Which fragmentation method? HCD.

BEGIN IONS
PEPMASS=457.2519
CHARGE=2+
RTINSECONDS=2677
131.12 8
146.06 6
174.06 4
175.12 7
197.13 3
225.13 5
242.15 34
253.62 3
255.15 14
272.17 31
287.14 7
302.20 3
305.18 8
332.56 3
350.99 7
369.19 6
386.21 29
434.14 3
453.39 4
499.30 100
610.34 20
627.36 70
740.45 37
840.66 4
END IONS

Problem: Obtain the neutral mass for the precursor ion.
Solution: From (m/z − 1.00728) × 2 we get 912.489 Da.

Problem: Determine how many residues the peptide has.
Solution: Residues: 7.

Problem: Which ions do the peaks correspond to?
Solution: 146.06 -> a1 | 174.06 -> b1 | 175.12 -> y1 | 242.15 -> int(LQ) | 255.15 -> y2-NH3 | 272.17 -> y2 | 287.14 -> b2 | 369.19 -> y3-NH3 | 386.21 -> y3 | 499.30 -> y4 | 610.34 -> y5-NH3 | 627.36 -> y5 | 740.45 -> y6

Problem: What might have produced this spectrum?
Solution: (+42.01)-MLQLNPR (confidence 99%)

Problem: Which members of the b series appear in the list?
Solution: b1 and b2.

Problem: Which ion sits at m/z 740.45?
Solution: The signal at m/z 740.45 is annotated y6: the last 6 residues (LQLNPR), charge 1+.

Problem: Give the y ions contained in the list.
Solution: y1, y2, y3, y4, y5 and y6.

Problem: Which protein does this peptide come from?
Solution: Homeobox protein Hox-D10 (HOXD10, P28358), residues 177 to 183.